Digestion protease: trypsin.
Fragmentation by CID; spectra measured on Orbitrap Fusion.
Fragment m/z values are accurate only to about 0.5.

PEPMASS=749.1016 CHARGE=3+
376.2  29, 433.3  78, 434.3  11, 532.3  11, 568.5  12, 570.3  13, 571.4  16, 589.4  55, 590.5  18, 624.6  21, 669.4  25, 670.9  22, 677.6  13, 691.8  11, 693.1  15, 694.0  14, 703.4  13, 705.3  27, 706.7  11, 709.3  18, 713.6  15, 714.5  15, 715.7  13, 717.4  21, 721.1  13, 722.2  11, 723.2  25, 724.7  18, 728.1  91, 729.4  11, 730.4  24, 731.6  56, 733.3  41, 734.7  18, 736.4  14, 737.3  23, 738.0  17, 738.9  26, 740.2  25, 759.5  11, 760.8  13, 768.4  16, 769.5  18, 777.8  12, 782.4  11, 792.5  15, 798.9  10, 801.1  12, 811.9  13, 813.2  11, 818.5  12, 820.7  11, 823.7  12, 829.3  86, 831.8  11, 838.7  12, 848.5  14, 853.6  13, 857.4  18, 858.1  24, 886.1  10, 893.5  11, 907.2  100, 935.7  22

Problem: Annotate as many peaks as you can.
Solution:
m/z 376.2: y1
m/z 433.3: y2
m/z 532.3: y3
m/z 589.4: y4
m/z 759.5: y5
m/z 568.5: y9^2
m/z 838.7: y14^2
m/z 570.3: b4
m/z 669.4: b5
m/z 768.4: b6
m/z 829.3: b14^2
m/z 907.2: b16^2
m/z 935.7: b17^2 or y16-18^2
m/z 434.3: y2 13C
m/z 590.5: y4 13C

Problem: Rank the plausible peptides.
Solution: (+229.16)-GALVVVNDLGGDFK(+42.01)GVGK(+229.16) 99%

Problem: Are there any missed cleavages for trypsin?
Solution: No missed cleavages.